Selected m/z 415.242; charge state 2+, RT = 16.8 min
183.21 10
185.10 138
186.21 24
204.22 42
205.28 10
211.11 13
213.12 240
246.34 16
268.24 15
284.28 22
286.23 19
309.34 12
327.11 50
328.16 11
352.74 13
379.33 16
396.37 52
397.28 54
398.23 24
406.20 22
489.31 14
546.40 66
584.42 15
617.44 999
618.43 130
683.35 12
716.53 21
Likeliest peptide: IVAGGGEVK
Conf.: 99%
Formula: C36H64N10O12
Intensity explained: 79%
Bonds covered: 4 of 8
From protein: Phosphoribosylformylglycinamidine synthase (SAMN02745229_03150, A0A1M6BFQ8)
Residues: 745-753
Taxon: Butyrivibrio fibrisolvens
Order taken from the database: G4-E7, V8-K9
Fragment annotation:
185.10  a(2)
213.12  b(2)
284.28  b(3)
546.40  y(6)
584.42  b(7)
617.44  y(7)
618.43  y(7)+i
716.53  y(8)

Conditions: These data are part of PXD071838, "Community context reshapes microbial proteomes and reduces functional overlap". The proteins were cleaved with trypsin. Method used for fragmentation: CID. The fragment scans are low resolution (about ±0.5 m/z).